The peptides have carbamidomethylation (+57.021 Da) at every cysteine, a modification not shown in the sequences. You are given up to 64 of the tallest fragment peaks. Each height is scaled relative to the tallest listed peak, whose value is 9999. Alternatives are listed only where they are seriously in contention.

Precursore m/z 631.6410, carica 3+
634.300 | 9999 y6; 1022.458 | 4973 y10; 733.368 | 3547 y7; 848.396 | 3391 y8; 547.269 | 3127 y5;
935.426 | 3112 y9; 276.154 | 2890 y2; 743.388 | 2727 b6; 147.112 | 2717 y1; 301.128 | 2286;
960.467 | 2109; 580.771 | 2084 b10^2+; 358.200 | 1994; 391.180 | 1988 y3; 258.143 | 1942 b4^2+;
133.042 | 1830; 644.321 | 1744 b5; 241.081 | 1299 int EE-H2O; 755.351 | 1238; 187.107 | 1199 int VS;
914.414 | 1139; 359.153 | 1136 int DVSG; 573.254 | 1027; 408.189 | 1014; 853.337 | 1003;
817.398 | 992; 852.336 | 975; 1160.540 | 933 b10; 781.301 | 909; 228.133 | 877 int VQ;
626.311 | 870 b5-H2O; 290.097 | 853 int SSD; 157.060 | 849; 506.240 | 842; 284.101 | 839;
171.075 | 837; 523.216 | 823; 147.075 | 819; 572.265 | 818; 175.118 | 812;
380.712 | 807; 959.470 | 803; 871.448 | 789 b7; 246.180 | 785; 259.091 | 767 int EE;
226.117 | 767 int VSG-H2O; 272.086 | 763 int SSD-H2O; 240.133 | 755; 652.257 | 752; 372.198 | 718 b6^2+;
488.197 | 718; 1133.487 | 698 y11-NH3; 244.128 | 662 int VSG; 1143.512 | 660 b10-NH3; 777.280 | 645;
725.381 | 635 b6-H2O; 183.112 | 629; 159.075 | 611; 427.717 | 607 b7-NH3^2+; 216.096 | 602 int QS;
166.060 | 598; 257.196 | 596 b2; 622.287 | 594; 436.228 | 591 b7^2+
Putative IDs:
* KKEEEVQSSDVSGVDEK	almost certain
Modifications: none
Calculated monoisotopic mass: 1891.9011 Da
Matched intensity: 66%
Protein's organism: Sparus aurata
Precursor neutral mass: 1891.901 Da
Residues the ladder does not order: G13-V14

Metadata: The sample is from Sparus aurata. The sample: material: skin mucus; treatment: hypoxia. Proteins were proteolysed with trypsin. Instrument: Q Exactive.